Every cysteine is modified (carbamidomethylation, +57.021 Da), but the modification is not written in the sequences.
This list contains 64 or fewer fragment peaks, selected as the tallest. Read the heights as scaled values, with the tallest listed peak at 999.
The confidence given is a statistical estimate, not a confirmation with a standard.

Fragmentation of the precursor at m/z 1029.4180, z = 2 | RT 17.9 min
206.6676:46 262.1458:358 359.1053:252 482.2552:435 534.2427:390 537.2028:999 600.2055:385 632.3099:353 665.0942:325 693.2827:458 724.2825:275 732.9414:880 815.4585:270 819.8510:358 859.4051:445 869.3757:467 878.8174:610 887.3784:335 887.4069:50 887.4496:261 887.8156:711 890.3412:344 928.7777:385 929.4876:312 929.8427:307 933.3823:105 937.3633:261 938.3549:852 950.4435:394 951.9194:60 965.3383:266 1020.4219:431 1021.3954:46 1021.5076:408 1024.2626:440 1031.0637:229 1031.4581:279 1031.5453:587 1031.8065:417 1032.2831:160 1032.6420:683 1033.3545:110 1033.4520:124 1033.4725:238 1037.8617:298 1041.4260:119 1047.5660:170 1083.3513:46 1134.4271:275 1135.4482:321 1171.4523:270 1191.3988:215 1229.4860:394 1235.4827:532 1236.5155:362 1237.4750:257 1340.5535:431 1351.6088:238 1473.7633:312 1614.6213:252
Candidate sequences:
1. ALVCSEYTCSGHGVCDSR (confidence 0.90)
Formula: C81H128N26O31S3; Bond coverage: 9 of 17; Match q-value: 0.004; Precursor neutral mass: 2056.821 Da; Specificity: one end was not made by the enzyme
Assignments: 537.20 = y4 | 887.82 = y15++ | 878.82 = y15-H2O++ | 1235.48 = y11 | 869.38 = y8-H2O | 693.28 = y6 | 1020.42 = precursor-H2O++ | 262.15 = y2 | 887.38 = y8 | 1134.43 = y10 | 1171.45 = b10 | 937.36 = y16++ | 1614.62 = y14 | 933.38 = b17-H2O++

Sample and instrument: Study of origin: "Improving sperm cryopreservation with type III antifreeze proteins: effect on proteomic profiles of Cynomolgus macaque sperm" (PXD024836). Sample details: organism: Macaca fascicularis; material: sperm. Protease: trypsin. Instrument used: timsTOF Pro.